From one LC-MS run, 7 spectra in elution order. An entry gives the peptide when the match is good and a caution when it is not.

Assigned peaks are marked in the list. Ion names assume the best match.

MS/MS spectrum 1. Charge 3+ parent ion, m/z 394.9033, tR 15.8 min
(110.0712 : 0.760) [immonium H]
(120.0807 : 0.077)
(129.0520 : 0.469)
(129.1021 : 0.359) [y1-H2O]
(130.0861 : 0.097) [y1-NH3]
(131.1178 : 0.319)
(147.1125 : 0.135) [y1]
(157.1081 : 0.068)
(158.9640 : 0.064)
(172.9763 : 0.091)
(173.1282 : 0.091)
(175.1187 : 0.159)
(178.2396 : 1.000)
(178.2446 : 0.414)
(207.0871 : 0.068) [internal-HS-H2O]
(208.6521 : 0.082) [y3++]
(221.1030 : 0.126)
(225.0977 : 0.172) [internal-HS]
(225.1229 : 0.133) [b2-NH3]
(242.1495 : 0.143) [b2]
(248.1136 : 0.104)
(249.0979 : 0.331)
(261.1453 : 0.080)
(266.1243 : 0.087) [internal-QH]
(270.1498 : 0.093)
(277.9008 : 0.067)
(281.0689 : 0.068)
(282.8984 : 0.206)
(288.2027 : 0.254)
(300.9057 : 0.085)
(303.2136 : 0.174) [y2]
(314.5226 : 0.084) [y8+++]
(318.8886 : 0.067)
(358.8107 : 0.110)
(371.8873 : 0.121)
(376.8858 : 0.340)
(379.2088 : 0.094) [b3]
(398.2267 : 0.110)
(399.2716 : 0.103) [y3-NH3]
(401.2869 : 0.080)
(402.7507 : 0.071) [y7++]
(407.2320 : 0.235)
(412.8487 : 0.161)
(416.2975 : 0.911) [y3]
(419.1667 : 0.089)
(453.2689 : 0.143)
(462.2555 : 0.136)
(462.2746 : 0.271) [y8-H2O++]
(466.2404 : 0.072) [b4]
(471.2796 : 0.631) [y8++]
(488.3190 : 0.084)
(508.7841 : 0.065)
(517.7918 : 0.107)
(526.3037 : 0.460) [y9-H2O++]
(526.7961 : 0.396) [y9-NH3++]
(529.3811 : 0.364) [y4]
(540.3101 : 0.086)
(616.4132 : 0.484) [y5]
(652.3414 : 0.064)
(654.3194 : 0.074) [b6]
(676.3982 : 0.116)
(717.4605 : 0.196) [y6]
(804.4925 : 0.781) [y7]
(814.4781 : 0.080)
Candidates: {"LQHSTSILRK": "near certain"}
PTMs: none
Theoretical neutral mass: 1181.6881 Da
Mass error: +0.0 ppm
Share of listed intensity explained: 53%
Backbone bonds with an ion: 8 of 9
From protein: IQ motif and SEC7 domain-containing protein 1 (IQSEC1, Q6DN90)

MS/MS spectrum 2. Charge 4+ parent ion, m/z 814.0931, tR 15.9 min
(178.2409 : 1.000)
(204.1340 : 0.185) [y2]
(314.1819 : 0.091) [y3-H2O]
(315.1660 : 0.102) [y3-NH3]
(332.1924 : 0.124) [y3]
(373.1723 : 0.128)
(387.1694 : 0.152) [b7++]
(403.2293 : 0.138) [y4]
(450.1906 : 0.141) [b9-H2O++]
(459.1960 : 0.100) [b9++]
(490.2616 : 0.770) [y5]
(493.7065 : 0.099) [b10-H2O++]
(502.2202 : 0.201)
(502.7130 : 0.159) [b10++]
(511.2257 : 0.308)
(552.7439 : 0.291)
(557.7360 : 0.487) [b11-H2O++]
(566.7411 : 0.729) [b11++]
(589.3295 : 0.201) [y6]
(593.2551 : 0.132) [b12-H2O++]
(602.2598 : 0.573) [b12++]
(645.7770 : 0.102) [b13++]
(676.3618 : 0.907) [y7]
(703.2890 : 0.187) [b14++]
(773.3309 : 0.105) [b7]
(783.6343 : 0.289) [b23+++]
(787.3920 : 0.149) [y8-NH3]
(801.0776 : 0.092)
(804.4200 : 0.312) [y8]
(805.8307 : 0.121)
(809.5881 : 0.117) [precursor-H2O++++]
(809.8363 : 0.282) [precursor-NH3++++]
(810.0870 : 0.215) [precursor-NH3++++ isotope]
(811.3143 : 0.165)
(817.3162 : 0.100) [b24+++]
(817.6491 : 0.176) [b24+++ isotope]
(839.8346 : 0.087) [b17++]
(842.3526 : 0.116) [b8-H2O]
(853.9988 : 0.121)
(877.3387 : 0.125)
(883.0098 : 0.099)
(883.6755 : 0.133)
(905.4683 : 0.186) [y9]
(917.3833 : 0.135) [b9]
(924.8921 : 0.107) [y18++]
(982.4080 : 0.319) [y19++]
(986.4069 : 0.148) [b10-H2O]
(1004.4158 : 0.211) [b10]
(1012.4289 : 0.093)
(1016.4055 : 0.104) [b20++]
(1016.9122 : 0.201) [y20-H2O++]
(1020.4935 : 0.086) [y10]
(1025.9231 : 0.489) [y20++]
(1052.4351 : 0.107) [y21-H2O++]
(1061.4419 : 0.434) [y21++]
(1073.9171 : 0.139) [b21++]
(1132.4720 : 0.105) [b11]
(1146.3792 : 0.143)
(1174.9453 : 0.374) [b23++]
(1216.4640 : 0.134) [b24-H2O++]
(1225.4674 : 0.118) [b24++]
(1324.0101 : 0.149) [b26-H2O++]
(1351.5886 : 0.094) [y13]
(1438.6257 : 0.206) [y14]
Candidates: {"DSGHRGYSGSQASDSEGHSEDSDTQSVSAQGK": "near certain"}
PTMs: none
Theoretical neutral mass: 3252.3424 Da
Mass error: +0.3 ppm
Share of listed intensity explained: 79%
Backbone bonds with an ion: 21 of 31
From protein: Filaggrin (FLG, P20930)

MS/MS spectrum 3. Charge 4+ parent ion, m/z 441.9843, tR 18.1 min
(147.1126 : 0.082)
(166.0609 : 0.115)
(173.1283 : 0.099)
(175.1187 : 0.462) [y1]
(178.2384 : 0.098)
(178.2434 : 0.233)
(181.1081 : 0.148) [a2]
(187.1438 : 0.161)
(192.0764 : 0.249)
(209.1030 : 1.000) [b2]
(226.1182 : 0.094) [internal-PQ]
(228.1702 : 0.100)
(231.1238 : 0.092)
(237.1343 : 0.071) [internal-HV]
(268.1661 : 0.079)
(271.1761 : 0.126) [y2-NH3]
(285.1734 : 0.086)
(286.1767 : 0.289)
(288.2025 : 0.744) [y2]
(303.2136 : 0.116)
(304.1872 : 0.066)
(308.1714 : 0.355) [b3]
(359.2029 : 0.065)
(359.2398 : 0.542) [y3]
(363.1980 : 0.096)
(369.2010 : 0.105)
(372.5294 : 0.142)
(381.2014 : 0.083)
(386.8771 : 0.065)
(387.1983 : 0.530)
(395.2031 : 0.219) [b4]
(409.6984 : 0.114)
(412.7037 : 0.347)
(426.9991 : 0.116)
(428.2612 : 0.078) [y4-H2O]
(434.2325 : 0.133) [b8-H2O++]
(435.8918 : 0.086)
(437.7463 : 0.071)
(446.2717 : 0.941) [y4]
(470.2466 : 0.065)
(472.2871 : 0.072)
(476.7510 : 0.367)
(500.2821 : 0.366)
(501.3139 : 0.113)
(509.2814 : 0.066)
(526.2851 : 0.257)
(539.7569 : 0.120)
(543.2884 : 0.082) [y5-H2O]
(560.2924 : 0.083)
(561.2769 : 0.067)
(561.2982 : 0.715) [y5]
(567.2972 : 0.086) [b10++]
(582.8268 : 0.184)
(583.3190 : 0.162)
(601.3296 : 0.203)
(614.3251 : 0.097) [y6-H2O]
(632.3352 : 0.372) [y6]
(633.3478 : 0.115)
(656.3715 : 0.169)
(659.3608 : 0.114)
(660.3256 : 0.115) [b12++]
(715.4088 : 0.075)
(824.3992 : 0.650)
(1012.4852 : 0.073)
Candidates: {"AHVSPQKHFTADSALR": "near certain"}
PTMs: none
Theoretical neutral mass: 1763.9067 Da
Mass error: +0.8 ppm
Share of listed intensity explained: 48%
Backbone bonds with an ion: 9 of 15
From protein: Protein bassoon (BSN, Q9UPA5)

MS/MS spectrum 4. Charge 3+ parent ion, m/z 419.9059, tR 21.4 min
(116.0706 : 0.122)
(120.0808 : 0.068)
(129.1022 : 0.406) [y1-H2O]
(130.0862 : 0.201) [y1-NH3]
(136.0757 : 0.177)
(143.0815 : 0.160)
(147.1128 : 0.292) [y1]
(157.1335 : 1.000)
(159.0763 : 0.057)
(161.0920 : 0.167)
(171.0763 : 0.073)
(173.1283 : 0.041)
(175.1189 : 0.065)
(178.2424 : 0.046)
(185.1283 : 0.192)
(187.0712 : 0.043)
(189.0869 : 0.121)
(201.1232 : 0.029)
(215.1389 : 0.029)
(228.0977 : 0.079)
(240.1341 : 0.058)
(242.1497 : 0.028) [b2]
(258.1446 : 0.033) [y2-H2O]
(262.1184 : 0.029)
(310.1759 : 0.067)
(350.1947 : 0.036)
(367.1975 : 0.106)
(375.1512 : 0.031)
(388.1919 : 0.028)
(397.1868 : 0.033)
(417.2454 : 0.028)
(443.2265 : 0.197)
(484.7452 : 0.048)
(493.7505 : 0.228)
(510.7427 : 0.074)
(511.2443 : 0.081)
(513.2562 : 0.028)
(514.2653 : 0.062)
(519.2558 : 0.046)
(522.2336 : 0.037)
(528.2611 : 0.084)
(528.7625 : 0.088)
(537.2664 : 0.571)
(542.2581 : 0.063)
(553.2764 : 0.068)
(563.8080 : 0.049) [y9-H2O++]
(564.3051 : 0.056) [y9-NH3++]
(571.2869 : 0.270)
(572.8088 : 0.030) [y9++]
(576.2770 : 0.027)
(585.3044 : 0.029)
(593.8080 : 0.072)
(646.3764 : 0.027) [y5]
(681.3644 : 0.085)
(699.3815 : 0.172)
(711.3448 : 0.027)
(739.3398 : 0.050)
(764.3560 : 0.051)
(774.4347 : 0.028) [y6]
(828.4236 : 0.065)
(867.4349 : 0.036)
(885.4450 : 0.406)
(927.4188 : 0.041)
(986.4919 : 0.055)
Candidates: {"IQELQEKLEK": "very likely"}
PTMs: none
Theoretical neutral mass: 1256.6976 Da
Mass error: -1.4 ppm
Share of listed intensity explained: 16%
Backbone bonds with an ion: 5 of 9
From protein: Citron Rho-interacting kinase (CIT, O14578)
Likely co-fragmented peptide: ALSTGEKGFGYK (3+, m/z 419.89): 185.1283 -> b2, 310.1759 -> y2, 367.1975 -> y3, 514.2653 -> y4, 571.2869 -> y5, 699.3815 -> y6, 828.4236 -> y7, 885.4450 -> y8, 986.4919 -> y9

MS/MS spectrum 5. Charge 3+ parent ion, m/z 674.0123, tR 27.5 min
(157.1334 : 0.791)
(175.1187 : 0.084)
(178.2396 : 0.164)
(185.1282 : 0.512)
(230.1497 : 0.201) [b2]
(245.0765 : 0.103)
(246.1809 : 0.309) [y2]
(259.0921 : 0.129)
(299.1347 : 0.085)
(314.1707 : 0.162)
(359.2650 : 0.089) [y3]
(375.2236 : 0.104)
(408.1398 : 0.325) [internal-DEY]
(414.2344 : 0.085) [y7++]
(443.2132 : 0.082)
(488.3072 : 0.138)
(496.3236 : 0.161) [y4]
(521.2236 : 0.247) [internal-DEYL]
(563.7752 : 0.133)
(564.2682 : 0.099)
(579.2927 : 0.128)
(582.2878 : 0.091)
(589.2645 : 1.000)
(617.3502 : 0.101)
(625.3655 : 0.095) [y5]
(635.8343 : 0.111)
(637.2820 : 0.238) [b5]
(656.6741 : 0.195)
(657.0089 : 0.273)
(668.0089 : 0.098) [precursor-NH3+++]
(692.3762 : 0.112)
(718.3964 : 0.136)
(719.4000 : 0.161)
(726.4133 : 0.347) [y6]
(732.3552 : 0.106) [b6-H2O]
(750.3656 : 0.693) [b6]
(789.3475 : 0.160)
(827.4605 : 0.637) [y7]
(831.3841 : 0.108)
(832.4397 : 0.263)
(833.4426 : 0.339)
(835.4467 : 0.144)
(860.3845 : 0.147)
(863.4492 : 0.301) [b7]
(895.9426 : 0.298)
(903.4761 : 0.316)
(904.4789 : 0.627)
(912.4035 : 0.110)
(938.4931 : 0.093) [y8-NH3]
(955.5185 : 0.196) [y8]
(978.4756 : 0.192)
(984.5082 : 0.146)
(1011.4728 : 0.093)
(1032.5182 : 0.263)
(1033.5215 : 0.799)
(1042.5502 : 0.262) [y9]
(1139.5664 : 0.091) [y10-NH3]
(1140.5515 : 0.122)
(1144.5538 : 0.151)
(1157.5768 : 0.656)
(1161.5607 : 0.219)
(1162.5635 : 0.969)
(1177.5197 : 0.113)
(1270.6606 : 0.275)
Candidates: {"TKDEYLINSQTTEHIVK picked at isotope +1": "very likely"}
PTMs: none
Theoretical neutral mass: 2018.0320 Da
Share of listed intensity explained: 29%
Backbone bonds with an ion: 12 of 16
Likely co-fragmented peptide: ALEEANTELEVK (2+, m/z 673.35): 185.1282 -> b2, 314.1707 -> b3, 375.2236 -> y3, 443.2132 -> b4, 488.3072 -> y4, 617.3502 -> y5, 718.3964 -> y6, 832.4397 -> y7, 903.4761 -> y8, 1032.5182 -> y9, 1161.5607 -> y10

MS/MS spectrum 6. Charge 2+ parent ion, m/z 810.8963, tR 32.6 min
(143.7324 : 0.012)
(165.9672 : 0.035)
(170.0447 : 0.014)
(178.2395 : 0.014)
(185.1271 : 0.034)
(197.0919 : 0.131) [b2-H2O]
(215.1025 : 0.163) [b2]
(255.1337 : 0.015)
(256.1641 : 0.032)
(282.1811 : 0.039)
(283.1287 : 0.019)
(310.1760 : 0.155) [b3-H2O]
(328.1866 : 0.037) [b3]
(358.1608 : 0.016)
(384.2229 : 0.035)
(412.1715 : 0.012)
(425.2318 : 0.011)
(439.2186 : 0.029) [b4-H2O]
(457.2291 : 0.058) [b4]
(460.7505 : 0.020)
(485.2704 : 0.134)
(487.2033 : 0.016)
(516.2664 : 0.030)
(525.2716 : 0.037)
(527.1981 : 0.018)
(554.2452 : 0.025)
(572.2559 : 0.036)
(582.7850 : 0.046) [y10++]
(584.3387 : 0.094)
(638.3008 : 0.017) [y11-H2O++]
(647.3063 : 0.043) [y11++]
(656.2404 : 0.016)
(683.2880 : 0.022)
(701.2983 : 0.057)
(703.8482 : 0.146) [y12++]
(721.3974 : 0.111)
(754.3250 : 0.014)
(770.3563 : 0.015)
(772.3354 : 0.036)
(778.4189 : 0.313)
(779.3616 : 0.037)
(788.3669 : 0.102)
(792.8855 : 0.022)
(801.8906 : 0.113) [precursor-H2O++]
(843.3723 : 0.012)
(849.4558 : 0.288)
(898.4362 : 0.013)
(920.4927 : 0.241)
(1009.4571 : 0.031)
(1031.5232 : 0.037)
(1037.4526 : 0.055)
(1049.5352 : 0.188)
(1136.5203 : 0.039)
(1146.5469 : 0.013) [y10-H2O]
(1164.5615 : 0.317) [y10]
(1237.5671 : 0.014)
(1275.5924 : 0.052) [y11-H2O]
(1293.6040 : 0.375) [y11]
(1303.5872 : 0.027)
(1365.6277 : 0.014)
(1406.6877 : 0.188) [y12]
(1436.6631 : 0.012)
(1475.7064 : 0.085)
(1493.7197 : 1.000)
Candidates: {"DVLEQVEAYQAEAR": "toss-up"}

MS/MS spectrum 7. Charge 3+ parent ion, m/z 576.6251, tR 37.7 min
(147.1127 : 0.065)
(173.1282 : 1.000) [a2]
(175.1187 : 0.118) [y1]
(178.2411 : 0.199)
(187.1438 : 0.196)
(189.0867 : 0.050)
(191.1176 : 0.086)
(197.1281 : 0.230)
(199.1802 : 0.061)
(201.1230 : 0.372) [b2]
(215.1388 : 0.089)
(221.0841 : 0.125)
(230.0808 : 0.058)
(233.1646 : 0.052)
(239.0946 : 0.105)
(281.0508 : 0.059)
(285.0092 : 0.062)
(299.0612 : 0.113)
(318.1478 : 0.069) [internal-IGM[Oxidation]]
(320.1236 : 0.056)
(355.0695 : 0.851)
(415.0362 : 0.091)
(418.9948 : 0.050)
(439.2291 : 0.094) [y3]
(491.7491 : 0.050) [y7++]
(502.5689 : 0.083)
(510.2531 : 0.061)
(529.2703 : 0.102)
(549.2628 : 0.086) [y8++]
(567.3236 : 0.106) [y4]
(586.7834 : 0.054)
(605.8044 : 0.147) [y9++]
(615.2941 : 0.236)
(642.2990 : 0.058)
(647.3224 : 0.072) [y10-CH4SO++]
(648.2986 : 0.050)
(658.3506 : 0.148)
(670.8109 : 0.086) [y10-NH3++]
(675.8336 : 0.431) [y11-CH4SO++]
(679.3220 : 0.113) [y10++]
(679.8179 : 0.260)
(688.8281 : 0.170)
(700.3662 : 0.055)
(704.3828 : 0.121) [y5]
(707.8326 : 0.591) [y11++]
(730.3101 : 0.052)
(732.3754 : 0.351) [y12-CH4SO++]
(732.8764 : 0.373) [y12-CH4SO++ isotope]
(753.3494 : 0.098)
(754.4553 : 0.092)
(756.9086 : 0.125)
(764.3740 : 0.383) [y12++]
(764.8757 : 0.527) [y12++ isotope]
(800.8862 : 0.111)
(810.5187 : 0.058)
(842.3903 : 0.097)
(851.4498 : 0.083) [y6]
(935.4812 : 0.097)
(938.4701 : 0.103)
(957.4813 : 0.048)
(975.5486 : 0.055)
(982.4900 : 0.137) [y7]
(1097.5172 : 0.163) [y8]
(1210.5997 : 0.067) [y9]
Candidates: {"SIIGM[Oxidation]IDMFHKYTR": "near certain"}
PTMs: oxidation on M5
Theoretical neutral mass: 1726.8535 Da
Mass error: -0.0 ppm
Share of listed intensity explained: 54%
Backbone bonds with an ion: 11 of 13
From protein: Protein S100-A7 (S100A7, P31151)

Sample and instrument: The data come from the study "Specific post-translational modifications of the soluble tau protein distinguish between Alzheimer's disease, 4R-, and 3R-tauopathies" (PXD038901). Sample species: Homo sapiens. Conditions of this sample: material: post mortem brain cortex. Protein cleavage by trypsin. Instrument: Orbitrap Fusion Lumos; fragmentation: HCD.